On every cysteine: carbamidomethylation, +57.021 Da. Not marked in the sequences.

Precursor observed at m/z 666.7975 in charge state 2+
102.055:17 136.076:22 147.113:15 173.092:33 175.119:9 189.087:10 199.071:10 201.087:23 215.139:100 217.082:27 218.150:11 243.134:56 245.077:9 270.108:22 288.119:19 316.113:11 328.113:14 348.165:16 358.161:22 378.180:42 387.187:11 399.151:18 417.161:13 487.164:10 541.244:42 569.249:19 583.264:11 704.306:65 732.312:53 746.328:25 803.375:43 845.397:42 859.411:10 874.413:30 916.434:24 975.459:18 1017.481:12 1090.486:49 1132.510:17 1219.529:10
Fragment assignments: 147.11 y1, 218.15 y2, 378.18 y3, 541.24 y4, 704.31 y5, 803.38 y6, 874.41 y7, 975.46 y8, 1090.49 y9, 1219.53 y10, 270.11 internal DTA-H2O, 288.12 internal DTA, 387.19 internal DTAV, 417.16 internal EDTA, 487.16 internal YYC, 102.06 imm. E, 136.08 imm. Y
Possible identities: {"[Acetyl]-AEDTAVYYCAK": 0.90}
Modifications: acetylation on the N-terminus
Elemental formula: C58H85N13O21S
Precursor error: +7.6 ppm
Share of listed intensity explained: 43%
Order not shown by the fragments: none

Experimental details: Species of origin: Homo sapiens. Recorded for this sample: material: serum antibodies; clinical group: pemphigus; extract: desmoglein affinity column unbound fraction; method: LC-MS/MS, Q Exactive Plus. Enzyme: trypsin. Fragmentation used: HCD.